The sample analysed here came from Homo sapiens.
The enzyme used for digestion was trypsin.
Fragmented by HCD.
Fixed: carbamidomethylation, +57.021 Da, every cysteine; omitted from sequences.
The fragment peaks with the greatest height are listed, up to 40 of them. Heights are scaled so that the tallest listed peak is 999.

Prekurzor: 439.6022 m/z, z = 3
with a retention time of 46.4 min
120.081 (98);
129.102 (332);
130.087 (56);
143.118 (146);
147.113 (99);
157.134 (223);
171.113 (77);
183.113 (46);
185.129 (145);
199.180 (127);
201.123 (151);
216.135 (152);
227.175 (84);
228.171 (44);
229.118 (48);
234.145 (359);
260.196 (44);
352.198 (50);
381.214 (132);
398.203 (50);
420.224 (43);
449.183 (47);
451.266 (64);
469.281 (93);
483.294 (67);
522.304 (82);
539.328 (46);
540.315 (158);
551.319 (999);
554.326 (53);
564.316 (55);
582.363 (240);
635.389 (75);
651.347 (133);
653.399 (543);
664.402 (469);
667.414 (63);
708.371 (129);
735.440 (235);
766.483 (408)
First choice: VKGPSIALLGFSK 99%
Modifications: none; Theoretical neutral mass: 1315.7864 Da; Error: -1.2 ppm; Share of listed intensity explained: 84%; Bond coverage: 8 of 12; Protein's organism: Homo sapiens; Precursor neutral mass: 1315.785 Da; Order taken from the database: V1-K2, G3-S5, L9-G10
Fragment assignments:
ion	m/z
y1	147.113
y2	234.145
y3	381.214
y5	551.319
y6	664.402
y7	735.440
b2	228.171
b5	469.281
b6	582.363
b7	653.399
b8	766.483
y1-H2O	129.102
y1-NH3	130.087
y2-H2O	216.135
y4-H2O	420.224
b4-NH3++	183.113
b5-H2O	451.266
b7-H2O	635.389
int LG-CO	143.118
int IA-CO	157.134
int LG	171.113
int IA	185.129
int LL-CO	199.180
int SI	201.123
int LL	227.175
F immonium	120.081